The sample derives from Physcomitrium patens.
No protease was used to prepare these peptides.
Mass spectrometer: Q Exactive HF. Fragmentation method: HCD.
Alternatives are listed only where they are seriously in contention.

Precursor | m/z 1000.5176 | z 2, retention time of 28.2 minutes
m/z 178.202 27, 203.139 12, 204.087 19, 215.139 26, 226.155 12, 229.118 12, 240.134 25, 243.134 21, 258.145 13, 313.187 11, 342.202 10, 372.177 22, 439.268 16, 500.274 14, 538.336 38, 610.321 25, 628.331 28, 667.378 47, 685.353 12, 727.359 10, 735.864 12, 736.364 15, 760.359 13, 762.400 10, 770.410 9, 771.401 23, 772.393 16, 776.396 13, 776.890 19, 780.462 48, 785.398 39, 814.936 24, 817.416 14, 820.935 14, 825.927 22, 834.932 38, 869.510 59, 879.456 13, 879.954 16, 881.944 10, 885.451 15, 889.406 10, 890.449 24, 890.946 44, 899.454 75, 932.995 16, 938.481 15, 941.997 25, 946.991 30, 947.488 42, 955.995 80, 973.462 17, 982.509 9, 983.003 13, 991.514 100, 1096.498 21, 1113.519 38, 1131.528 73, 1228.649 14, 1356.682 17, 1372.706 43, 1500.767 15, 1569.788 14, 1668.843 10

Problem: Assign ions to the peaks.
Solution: 203.139 is y2; 869.510 is y8; 1228.649 is y12; 1372.706 is y14; 1500.767 is y15; 814.936 is y16++; 879.456 is y17++; 243.134 is b2; 372.177 is b3; 500.274 is b4; 628.331 is b5; 685.353 is b6; 973.462 is b9; 1131.528 is b11; 1356.682 is b13; 735.864 is b14++; 1569.788 is b15; 785.398 is b15++; 1668.843 is b16; 834.932 is b16++; 899.454 is b17++; 955.995 is b18++; 610.321 is b5-H2O; 1113.519 is b11-H2O; 776.396 is b15-H2O++; 776.890 is b15-NH3++; 825.927 is b16-H2O++; 890.449 is b17-H2O++; 890.946 is b17-NH3++; 946.991 is b18-H2O++; 947.488 is b18-NH3++; 215.139 is a2; 991.514 is parent-H2O++; 226.155 is int(PK); 229.118 is int(VE); 240.134 is int(EK-H2O); 258.145 is int(EK); 313.187 is int(NVV); 342.202 is int(VEI); 439.268 is int(PKNV); 538.336 is int(PKNVV); 667.378 is int(PKNVVE); 736.364 is b14++ isotope; 879.954 is y17++ isotope

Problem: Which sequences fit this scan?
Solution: EIEKQGSSNGTPKNVVEIA
Confidence: near certain, 99%
Other candidates: n/a

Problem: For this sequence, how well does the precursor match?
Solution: The computed m/z is 1000.5184; the error is therefore -0.8 ppm.

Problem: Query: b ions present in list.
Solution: b2, b3, b4, b5, b6, b9, b11, b13, b14, b15, b16, b17 and b18.